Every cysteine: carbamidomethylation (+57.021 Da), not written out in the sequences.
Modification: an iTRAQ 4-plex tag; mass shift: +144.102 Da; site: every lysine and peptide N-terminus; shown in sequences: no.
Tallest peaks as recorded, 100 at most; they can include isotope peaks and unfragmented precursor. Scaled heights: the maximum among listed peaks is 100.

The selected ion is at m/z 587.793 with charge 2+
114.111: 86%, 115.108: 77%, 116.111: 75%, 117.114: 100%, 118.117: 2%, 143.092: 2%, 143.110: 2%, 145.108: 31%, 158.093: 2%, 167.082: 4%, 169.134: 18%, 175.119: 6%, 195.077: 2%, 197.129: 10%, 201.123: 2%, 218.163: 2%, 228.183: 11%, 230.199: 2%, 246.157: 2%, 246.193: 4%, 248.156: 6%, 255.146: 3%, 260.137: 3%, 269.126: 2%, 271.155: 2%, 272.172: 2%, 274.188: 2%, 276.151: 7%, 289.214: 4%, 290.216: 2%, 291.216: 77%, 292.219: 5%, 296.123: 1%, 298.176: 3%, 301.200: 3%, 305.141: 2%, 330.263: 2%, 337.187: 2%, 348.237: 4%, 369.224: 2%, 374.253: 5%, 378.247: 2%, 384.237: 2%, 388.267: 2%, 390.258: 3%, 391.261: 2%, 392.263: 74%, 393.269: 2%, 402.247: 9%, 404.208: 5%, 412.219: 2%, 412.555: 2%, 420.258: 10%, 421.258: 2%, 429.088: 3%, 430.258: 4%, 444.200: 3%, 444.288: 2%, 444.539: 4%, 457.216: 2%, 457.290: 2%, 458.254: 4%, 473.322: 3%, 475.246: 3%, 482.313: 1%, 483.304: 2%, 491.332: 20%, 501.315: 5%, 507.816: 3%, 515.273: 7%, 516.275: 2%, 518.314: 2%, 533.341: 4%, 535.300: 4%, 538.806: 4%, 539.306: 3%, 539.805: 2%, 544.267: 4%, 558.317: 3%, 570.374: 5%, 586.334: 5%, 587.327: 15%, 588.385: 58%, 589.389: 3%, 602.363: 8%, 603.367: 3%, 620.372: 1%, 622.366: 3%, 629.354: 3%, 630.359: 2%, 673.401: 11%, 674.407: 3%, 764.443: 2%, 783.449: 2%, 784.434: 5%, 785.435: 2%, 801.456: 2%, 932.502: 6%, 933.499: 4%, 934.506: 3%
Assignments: 291.22 y1, 420.26 y2, 533.34 y3, 276.15 b1, 404.21 b2, 475.25 b3, 274.19 y1-NH3, 402.25 y2-H2O, 602.36 y4-H3PO4, 673.40 y5-H3PO4, 801.46 y6-H3PO4, 544.27 b4-H3PO4, 248.16 a1, 538.81 p-H3PO4²⁺, 145.11 whole tag, 114.11 reporter ion, 115.11 reporter ion, 116.11 reporter ion, 117.11 reporter ion, 118.12 reporter ion M+1, 292.22 y1 M+1, 421.26 y2 M+1, 539.31 p-H3PO4²⁺ M+1, 539.81 p-H3PO4²⁺ M+2, 603.37 y4-H3PO4 M+1, 674.41 y5-H3PO4 M+1
Candidate: MQAS[+79.9663]IEK (confidence 99%)
Mods: phosphorylation on S4
Theoretical neutral mass: 1173.5708 Da
Explained intensity: 58%
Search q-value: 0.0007
From protein: Nucleophosmin (NPM1, P06748)
Protein positions: 251-257
Precursor neutral mass: 1173.571 Da
Order not shown by the fragments: none

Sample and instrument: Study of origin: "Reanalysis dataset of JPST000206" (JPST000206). organism=Homo sapiens. IMAC phosphopeptide enrichment, iTRAQ labelling (metastatic 116/117, parent 114/115), SCX fractionation, reversed-phase LC-MS/MS on LTQ Orbitrap Velos with HCD or CID fragmentation. Sample details: strain: HCT116; material: cells; extract: IMAC phosphopeptide enrichment; itraq mix: metastatic clone (116, 117) and non-metastatic parent clone (114, 115). Proteins were proteolysed with trypsin. Analysis was carried out on LTQ Orbitrap Velos.